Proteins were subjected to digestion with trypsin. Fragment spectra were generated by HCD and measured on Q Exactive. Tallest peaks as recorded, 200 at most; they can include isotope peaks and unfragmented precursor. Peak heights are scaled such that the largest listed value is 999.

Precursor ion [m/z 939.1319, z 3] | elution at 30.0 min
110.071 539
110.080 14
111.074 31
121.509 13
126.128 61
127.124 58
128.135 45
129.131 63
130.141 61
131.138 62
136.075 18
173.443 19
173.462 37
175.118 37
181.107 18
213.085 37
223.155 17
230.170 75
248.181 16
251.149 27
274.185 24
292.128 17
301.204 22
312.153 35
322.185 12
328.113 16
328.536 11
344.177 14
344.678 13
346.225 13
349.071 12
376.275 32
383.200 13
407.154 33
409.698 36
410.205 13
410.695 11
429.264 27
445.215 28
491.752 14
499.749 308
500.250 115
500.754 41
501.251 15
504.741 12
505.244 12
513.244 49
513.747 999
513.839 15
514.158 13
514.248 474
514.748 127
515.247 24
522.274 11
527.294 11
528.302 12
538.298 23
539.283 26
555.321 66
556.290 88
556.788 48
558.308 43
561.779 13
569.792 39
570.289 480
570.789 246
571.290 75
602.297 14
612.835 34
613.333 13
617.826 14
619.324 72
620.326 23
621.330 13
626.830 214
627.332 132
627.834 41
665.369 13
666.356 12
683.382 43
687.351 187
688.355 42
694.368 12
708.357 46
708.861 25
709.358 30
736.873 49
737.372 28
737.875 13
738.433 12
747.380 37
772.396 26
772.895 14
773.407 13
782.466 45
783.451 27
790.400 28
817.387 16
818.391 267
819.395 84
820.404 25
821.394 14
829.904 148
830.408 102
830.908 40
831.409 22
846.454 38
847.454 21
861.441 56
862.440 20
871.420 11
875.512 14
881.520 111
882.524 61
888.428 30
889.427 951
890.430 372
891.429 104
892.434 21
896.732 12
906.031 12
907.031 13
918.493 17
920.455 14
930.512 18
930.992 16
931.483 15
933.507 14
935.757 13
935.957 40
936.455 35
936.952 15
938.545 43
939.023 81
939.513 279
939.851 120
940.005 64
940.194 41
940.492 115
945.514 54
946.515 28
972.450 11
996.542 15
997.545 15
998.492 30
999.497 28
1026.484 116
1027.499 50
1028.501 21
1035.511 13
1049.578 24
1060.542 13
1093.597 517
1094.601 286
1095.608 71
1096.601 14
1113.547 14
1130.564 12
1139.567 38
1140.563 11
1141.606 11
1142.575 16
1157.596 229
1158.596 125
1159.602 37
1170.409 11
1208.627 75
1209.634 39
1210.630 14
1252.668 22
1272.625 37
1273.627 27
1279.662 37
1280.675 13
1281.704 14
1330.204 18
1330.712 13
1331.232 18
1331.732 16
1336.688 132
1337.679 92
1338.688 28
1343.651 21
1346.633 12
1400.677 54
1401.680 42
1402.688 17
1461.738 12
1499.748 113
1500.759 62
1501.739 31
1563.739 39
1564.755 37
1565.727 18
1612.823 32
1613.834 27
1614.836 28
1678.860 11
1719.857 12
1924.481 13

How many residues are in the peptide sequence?
Peptide length = 23 residues.

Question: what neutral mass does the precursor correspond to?
Computed: 2814.374 Da. Method: (m/z − 1.00728) × 3.

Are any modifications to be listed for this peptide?
Yes. Modification(s): a TMT 6/10/11-plex tag on the N-terminus and oxidation on M20.

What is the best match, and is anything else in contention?
[+229.1629]-AQEEMAHLLYGADPDVVQPM[+15.9949]TVR, 99%

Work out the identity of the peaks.
175.118 = y1 +R; 274.185 = y2 +V; 522.274 = y4 +M[+15.9949]T; 619.324 = y5 +P; 747.380 = y6 +Q; 846.454 = y7 +V; 945.514 = y8 +V; 1060.542 = y9 +D; 1157.596 = y10 +P; 1272.625 = y11 +D; 1343.651 = y12 +A; 1400.677 = y13 +G; 1563.739 = y14 +Y; 301.204 = b1 +[+229.1629]-A; 429.264 = b2 +Q; 558.308 = b3 +E; 687.351 = b4 +E; 818.391 = b5 +M; 889.427 = b6 +A; 1026.484 = b7 +H; 513.747 = b7²⁺; 1139.567 = b8 +L; 570.289 = b8²⁺; 1252.668 = b9 +L; 626.830 = b9²⁺; 708.357 = b10²⁺ +Y; 736.873 = b11²⁺ +G; 772.396 = b12²⁺ +A; 829.904 = b13²⁺ +D; 555.321 = y5-CH4SO; 602.297 = y5-NH3; 683.382 = y6-CH4SO; 881.520 = y8-CH4SO; 996.542 = y9-CH4SO; 1093.597 = y10-CH4SO; 1208.627 = y11-CH4SO; 1279.662 = y12-CH4SO; 1336.688 = y13-CH4SO; 1499.748 = y14-CH4SO; 1612.823 = y15-CH4SO; 871.420 = b6-H2O; 504.741 = b7-H2O²⁺; 561.779 = b8-NH3²⁺; 617.826 = b9-H2O²⁺; 821.394 = b13-NH3²⁺; 790.400 = a5; 998.492 = a7; 213.085 = int. DP; 223.155 = int. HL-CO; 251.149 = int. HL; 292.128 = int. YGA; 312.153 = int. PDV; 322.185 = int. AHL; 328.113 = int. DPD; 407.154 = int. YGAD; 527.294 = int. HLLY; 539.283 = int. PDVVQ; 110.071 = imm(H); 136.075 = imm(Y); 230.170 = intact tag; 126.128 = reporter ion; 127.124 = reporter ion; 128.135 = reporter ion; 129.131 = reporter ion; 130.141 = reporter ion; 131.138 = reporter ion; 111.074 = imm(H)+i; 505.244 = b7-H2O²⁺+i; 514.248 = b7²⁺+i; 514.748 = b7²⁺+2i; 515.247 = b7²⁺+3i; 570.789 = b8²⁺+i; 571.290 = b8²⁺+2i; 620.326 = y5+i; 621.330 = y5+2i; 627.332 = b9²⁺+i; 627.834 = b9²⁺+2i; 688.355 = b4+i; 708.861 = b10²⁺+i; 709.358 = b10²⁺+2i; 737.372 = b11²⁺+i; 737.875 = b11²⁺+2i; 772.895 = b12²⁺+i; 819.395 = b5+i; 820.404 = b5+2i; 830.408 = b13²⁺+i; 830.908 = b13²⁺+2i; 831.409 = b13²⁺+3i; 847.454 = y7+i; 882.524 = y8-CH4SO+i; 890.430 = b6+i; 891.429 = b6+2i; 892.434 = b6+3i; 946.515 = y8+i; 997.545 = y9-CH4SO+i; 999.497 = a7+i; 1094.601 = y10-CH4SO+i; 1095.608 = y10-CH4SO+2i; 1140.563 = b8+i; 1158.596 = y10+i; 1159.602 = y10+2i; 1209.634 = y11-CH4SO+i; 1210.630 = y11-CH4SO+2i; 1273.627 = y11+i; 1280.675 = y12-CH4SO+i; 1401.680 = y13+i; 1402.688 = y13+2i; 1500.759 = y14-CH4SO+i; 1564.755 = y14+i; 1613.834 = y15-CH4SO+i; 1614.836 = y15-CH4SO+2i

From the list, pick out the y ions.
y1, y2, y4, y5, y6, y7, y8, y9, y10, y11, y12, y13 and y14.